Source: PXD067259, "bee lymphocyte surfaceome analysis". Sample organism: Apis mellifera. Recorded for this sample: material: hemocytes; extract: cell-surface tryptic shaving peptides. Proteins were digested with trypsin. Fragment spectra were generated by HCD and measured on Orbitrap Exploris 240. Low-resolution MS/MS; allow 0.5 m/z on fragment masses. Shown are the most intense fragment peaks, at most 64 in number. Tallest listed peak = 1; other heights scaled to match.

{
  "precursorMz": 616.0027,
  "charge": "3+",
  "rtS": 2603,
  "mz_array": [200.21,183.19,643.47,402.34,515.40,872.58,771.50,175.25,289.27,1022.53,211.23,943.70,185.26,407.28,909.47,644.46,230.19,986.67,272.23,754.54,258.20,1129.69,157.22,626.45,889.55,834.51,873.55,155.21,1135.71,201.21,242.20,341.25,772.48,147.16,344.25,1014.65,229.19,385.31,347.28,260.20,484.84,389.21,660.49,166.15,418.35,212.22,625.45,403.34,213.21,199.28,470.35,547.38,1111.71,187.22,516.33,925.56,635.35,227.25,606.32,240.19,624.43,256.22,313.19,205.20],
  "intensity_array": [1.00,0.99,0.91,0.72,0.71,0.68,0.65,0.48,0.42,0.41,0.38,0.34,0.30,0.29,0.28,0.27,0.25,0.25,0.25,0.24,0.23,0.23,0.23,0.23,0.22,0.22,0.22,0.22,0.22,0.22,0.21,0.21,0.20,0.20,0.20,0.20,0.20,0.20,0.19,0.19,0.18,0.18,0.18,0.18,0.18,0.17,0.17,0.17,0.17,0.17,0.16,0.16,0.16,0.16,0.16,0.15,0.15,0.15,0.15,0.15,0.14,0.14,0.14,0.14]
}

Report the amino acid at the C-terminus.
Lysine, K.

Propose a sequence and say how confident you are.
* LAQETVFAPGTAIEASLK - 99%

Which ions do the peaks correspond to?
147.16 → y1
157.22 → a2 or b3²⁺
185.26 → b2
242.20 → y2-H2O
260.20 → y2
313.19 → b3
347.28 → y3
418.35 → y4
470.35 → b9-H2O²⁺
547.38 → y5
624.43 → b6-H2O
625.45 → b6-NH3
643.47 → y6-NH3 or y13-H2O²⁺
660.49 → y6
771.50 → b7-H2O
889.55 → y9
986.67 → y10
1014.65 → b10

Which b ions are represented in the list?
b2, b3 and b10.

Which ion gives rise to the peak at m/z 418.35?
Identity of m/z 418.35: y4 - the last 4 residues (ASLK), charge 1+.